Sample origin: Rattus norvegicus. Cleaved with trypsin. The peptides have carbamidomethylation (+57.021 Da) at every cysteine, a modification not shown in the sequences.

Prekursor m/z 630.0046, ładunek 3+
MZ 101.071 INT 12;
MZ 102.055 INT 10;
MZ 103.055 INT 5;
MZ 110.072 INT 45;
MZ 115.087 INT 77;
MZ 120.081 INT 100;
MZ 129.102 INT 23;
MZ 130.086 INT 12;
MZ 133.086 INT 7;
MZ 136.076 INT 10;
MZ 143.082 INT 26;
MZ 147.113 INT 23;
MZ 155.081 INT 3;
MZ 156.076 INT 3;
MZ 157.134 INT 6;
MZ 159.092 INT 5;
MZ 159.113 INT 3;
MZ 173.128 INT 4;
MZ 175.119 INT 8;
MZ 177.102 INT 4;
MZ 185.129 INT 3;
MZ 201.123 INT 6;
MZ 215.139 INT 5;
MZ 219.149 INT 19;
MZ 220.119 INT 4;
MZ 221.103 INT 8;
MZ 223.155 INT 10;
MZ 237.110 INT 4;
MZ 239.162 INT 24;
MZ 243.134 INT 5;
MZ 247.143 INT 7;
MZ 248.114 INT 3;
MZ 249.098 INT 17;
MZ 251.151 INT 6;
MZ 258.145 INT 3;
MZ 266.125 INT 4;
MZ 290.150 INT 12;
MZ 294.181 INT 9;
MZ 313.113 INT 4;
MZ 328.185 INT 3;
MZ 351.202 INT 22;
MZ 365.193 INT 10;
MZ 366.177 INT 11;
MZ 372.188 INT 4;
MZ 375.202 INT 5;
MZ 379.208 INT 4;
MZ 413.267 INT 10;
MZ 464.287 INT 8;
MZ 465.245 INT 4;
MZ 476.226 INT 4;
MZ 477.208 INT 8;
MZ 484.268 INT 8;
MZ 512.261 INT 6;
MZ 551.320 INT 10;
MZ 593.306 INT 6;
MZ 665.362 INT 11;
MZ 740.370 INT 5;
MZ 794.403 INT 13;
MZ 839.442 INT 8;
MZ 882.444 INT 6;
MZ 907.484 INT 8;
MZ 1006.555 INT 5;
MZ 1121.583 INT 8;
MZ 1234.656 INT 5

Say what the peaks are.
101.071 imm Q, 102.055 imm E, 110.072 imm H, 115.087 a1, 120.081 imm F, 129.102 y1-H2O, 130.086 y1-NH3, 143.082 b1, 147.113 y1, 173.128 internal SL-CO, 201.123 internal SL, 215.139 internal LE-CO, 219.149 internal FV-CO, 223.155 internal HI-CO, 243.134 internal LE, 247.143 internal FV, 251.151 internal HI, 258.145 internal SLG, 266.125 internal QH, 290.150 b2, 294.181 y2, 328.185 internal IDV, 351.202 y3, 365.193 internal VQH, 366.177 internal HID, 372.188 internal NSLG, 375.202 internal FVQ, 379.208 internal QHI, 464.287 y4, 465.245 internal HIDV, 512.261 internal FVQH, 551.320 y5, 665.362 y6, 794.403 y7, 882.444 b7, 907.484 y8, 1006.555 y9, 1121.583 y10, 1234.656 y11

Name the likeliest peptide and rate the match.
1. (+43.01)-VFVQHIDVLENSLGFK [90%]

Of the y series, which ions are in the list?
y1, y2, y3, y4, y5, y6, y7, y8, y9, y10 and y11.

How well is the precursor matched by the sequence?
Computed m/z 630.0036, giving +1.5 ppm error.

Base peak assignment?
The ion imm F accounts for m/z 120.081: the immonium ion of phenylalanine.

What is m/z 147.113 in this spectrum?
The signal at m/z 147.113 is annotated y1: the last residue (K), charge 1+.